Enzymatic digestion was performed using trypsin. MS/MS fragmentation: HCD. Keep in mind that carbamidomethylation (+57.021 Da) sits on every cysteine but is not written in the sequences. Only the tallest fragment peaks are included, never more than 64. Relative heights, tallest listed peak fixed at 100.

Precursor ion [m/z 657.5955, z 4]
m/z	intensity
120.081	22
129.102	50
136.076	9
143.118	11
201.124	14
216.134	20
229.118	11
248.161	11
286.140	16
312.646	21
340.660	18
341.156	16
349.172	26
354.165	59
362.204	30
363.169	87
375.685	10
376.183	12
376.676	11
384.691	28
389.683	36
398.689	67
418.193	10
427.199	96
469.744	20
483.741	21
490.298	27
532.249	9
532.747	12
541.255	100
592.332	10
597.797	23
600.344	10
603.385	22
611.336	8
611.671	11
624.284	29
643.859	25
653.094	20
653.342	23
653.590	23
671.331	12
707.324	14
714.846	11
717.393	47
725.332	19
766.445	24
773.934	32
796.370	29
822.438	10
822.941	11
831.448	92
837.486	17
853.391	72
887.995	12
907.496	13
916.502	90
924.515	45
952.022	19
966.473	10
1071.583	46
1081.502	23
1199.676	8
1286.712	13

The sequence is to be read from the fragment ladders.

The precursor at m/z 657.5955 with charge 4+ has a neutral mass of 2626.353 Da.

Start at 19.018 (water plus a proton) and follow the y series from the C-terminus:
y2 248.161: +229.143 = perhaps K + T (order unknown)
y3 362.204: +114.043 = N
y4 490.298: +128.094 = K
y5 603.385: +113.087 = L/I
y6 766.445: +163.060 = Y
y7 837.486: +71.041 = A
y8 924.515: +87.029 = S
y9 1071.583: +147.068 = F
y10 1199.676: +128.093 = K
y11 1286.712: +87.036 = S
MH+ minus the last y ion: 1340.65 = an open gap

The b series goes from the N-terminus, and its starting value is a proton (1.007):
b 624.284: +623.277 = an open gap
b 725.332: +101.048 = T
b 796.370: +71.038 = A
b 853.391: +57.021 = G
b 966.473: +113.082 = L/I
b 1081.502: +115.029 = D

Joining the ladders at b 1081.502 and y 1286.712: 260.15 = perhaps F + L/I (order unknown)

Sequence with mass gaps: {623.277}TAGLD{260.15}SKFSAYLKN{229.143}. Each L may be isoleucine.

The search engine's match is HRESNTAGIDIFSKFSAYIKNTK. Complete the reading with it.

Gap 623.277 -> HRESN (623.278)
Gap 260.15 -> IF (260.152)
Gap 229.143 -> TK (229.143)
Peptide mass: 2626.350 Da (calculated).

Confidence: 99%
Matched peaks:
  248.161 y2
  362.204 y3
  490.298 y4
  603.385 y5
  766.445 y6
  837.486 y7
  924.515 y8
  1071.583 y9
  1199.676 y10
  600.344 y10^2+
  1286.712 y11
  643.859 y11^2+
  717.393 y12^2+
  773.934 y13^2+
  831.448 y14^2+
  887.995 y15^2+
  592.332 y15^3+
  916.502 y16^2+
  611.336 y16^3+
  952.022 y17^2+
  624.284 b5
  312.646 b5^2+
  725.332 b6
  363.169 b6^2+
  796.370 b7
  398.689 b7^2+
  853.391 b8
  427.199 b8^2+
  966.473 b9
  483.741 b9^2+
  1081.502 b10
  541.255 b10^2+
  597.797 b11^2+
  671.331 b12^2+
  714.846 b13^2+
  129.102 y1-H2O
  907.496 y8-NH3
  822.438 y14-H2O^2+
  822.941 y14-NH3^2+
  707.324 b6-H2O
  354.165 b6-H2O^2+
  389.683 b7-H2O^2+
  418.193 b8-H2O^2+
  532.249 b10-H2O^2+
  532.747 b10-NH3^2+
  653.094 parent-H2O^4+
  653.342 parent-NH3^4+
  201.124 int ID-CO
  216.134 int SK
  229.118 int ID
  286.140 int GID
  120.081 Imm-F
  136.076 Imm-Y
  611.671 y16^3+ isotope
  653.590 parent-NH3^4+ isotope